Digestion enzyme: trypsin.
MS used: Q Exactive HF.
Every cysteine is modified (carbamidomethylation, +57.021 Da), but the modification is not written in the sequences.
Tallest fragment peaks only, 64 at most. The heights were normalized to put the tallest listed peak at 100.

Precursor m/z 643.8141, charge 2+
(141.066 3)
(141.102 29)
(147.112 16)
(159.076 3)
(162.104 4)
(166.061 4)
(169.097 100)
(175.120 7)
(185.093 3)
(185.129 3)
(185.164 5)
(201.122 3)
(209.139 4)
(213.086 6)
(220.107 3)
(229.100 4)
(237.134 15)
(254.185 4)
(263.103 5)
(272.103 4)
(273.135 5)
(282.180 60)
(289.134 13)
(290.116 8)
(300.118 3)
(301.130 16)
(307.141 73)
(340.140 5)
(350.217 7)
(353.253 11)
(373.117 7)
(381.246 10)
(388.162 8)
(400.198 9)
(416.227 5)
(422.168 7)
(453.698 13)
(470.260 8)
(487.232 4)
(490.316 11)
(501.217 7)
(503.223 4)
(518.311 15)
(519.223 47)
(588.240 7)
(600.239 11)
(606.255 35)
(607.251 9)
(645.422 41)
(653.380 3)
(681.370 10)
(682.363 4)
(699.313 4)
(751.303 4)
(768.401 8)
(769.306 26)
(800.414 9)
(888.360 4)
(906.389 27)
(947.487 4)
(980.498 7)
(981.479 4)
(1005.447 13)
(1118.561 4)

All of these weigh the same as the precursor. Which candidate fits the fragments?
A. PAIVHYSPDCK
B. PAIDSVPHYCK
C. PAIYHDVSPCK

A, PAIVHYSPDCK. Count of matched b and y ions: 17 for A, 7 for B and 7 for C.

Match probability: 99%
Peak annotations:
141.102  a2
147.112  y1
169.097  b2
185.093  int. SP
185.129  int. AI
209.139  int. VH-CO
213.086  int. PD
237.134  int. VH
254.185  a3
273.135  int. HY-CO
282.180  b3
289.134  y2-H2O
290.116  y2-NH3
300.118  int. SPD
301.130  int. HY
307.141  y2
350.217  int. IVH
353.253  a4
373.117  int. PDC
381.246  b4
388.162  int. HYS
400.198  int. VHY
422.168  y3
453.698  y7²⁺
487.232  int. VHYS
490.316  a5
501.217  y4-H2O
503.223  y8²⁺
518.311  b5
519.223  y4
588.240  y5-H2O
606.255  y5
681.370  b6
751.303  y6-H2O
768.401  b7
769.306  y6
888.360  y7-H2O
906.389  y7
980.498  b9
1005.447  y8